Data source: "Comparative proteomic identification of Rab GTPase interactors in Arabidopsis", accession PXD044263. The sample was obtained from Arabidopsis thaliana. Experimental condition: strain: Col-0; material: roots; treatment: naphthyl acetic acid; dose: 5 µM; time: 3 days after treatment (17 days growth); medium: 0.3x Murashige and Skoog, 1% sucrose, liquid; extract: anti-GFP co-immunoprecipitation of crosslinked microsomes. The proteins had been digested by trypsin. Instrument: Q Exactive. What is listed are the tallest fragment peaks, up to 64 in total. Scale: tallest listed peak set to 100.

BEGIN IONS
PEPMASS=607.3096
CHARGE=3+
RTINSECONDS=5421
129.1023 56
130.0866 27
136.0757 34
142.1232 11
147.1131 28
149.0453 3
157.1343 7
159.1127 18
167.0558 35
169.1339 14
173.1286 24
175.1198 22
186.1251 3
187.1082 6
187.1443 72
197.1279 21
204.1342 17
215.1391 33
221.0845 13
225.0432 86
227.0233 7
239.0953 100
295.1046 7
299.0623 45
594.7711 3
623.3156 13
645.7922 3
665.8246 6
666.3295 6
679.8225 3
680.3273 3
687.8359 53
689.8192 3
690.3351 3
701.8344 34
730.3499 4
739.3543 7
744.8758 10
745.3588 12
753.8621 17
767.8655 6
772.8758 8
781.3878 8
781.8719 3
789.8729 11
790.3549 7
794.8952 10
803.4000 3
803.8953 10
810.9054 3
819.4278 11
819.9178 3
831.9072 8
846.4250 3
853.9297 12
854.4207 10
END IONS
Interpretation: LTVNFVLPYTSELTGK and a calcium ion in place of two protons (+37.947 Da), position not fixed by the fragments (0.25); or another sequence or form (0.75)
Assignments:
y1	147.1131
y2	204.1342
y11 2+	623.3156
y13 2+	753.8621
y14 2+	803.4000
y15 2+	853.9297
b2	215.1391
y1-H2O	129.1023
y1-NH3	130.0866
y2-H2O	186.1251
y2-NH3	187.1082
y12-H2O 2+	687.8359
y13-NH3 2+	745.3588
y14-NH3 2+	794.8952
b2-H2O	197.1279
a2	187.1443
Imm-Y	136.0757